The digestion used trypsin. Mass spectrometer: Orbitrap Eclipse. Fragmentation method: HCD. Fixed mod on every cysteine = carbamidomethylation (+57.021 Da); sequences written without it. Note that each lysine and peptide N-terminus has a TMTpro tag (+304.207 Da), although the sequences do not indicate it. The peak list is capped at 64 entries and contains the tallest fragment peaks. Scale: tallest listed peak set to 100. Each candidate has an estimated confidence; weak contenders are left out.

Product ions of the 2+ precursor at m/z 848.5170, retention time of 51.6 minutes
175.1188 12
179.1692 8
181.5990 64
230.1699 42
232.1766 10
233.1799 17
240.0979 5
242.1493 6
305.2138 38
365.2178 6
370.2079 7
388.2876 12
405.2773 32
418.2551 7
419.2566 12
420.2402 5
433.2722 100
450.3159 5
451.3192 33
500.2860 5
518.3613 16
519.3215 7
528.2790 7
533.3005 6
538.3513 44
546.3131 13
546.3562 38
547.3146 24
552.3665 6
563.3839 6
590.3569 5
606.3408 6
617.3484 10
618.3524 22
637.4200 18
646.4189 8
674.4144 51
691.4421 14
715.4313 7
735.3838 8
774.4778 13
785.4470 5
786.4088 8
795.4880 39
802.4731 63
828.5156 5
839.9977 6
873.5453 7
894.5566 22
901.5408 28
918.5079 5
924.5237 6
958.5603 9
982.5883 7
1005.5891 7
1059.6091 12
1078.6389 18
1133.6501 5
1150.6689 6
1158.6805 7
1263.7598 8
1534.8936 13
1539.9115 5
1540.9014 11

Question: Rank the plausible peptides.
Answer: QLQQVGTVSK
Chance of being right: 0.99
Not ruled out: nothing close

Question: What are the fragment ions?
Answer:
internal LQ	242.1493
tag ion	305.2138
internal LQQ	370.2079
a1	405.2773
b1	433.2722
y1	451.3192
a2	518.3613
y2	538.3513
b2	546.3562
y3	637.4200
a3	646.4189
b3	674.4144
a4	774.4778
b4-NH3	785.4470
y5	795.4880
b4	802.4731
prec-NH3++	839.9977
a5	873.5453
y6	894.5566
b5	901.5408
b6	958.5603
y7-NH3	1005.5891
b7	1059.6091
y8-NH3	1133.6501
y8	1150.6689
b8	1158.6805
y9	1263.7598

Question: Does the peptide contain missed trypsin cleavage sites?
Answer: No.

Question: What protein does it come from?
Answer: Mitochondrial amidoxime reducing component 2 (Mtarc2, Q922Q1), residues 50 to 59.